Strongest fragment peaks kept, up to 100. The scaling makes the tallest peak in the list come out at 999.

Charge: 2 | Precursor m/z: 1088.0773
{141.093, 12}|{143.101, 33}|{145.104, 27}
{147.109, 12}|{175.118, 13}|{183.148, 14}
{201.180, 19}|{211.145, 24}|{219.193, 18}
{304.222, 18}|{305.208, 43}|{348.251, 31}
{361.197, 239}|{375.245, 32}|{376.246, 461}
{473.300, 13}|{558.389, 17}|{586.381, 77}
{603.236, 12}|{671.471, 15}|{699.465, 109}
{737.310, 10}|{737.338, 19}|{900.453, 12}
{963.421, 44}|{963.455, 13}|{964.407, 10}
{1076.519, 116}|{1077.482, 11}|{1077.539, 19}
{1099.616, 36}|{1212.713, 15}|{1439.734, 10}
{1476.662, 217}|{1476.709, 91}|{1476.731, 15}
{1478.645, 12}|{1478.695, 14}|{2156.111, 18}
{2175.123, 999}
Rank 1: [iTRAQ8plex]-APILPTSDLPENFDWR
Estimated probability: 99%
Lower-ranked matches: n/a
Mods: an iTRAQ 8-plex tag on the N-terminus
Mass error: +3.9 ppm
Matched intensity: 86%
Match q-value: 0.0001
From protein: Cysteine proteinase (Ahy_B06g079858, A0A444YGD5)
Position in protein: 119-134
Organism: Arachis hypogaea
Measured neutral mass: 2174.140 Da
Peak assignments:
y1	175.118
int PI-28	183.148
int PI	211.145
cleaved tag	305.208
a1	348.251
y2	361.197
b1	376.246
b2	473.300
a3	558.389
b3	586.381
int PENFD	603.236
a4	671.471
b4	699.465
y5	737.338
y15^2+	900.453
y7	963.421
y8	1076.519
b8	1099.616
b9	1212.713
y12	1476.662
p	2175.123

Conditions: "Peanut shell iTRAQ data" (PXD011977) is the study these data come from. Sample origin: Arachis hypogaea. Experimental condition: run type: fraction series; material: shell; extract: high-pH reversed-phase peptide fraction; itraq channels: mixed treatment conditions. Enzymatic digestion was performed using trypsin. Mass spectrometer used: TripleTOF 5600.